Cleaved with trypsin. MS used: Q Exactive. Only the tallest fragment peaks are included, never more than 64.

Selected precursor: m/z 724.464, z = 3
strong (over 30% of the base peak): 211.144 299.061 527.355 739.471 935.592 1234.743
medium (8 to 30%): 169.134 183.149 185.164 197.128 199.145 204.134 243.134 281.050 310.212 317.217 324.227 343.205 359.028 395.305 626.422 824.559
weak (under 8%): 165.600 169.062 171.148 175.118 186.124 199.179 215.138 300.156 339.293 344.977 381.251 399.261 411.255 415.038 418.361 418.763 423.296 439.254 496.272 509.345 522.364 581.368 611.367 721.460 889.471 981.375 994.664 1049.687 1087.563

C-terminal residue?
K = lysine.

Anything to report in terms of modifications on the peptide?
No, none to report.

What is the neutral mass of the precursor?
Neutral mass = 3 × (m/z − 1.00728) = 2170.370 Da.

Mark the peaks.
204.134 is y2, 317.217 is y3, 527.355 is y5, 626.422 is y6, 824.559 is y8, 994.664 is y10, 739.471 is b7, 418.763 is b8 2+, 935.592 is b9, 1234.743 is b12, 186.124 is y2-H2O, 496.272 is b5-NH3, 721.460 is b7-H2O, 169.134 is internal PV-CO, 171.148 is internal VV-CO, 183.149 is internal PI-CO, 197.128 is internal PV, 199.145 is internal VV, 211.144 is internal PI, 215.138 is internal LE-CO, 243.134 is internal LE, 300.156 is internal LEG, 310.212 is internal IPV, 324.227 is internal PII, 381.251 is internal PLIG, 423.296 is internal IIPV, 439.254 is internal PVLE

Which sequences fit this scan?
KLSSPIIPVLEGIVVVPLIGK
Confidence in the match: very high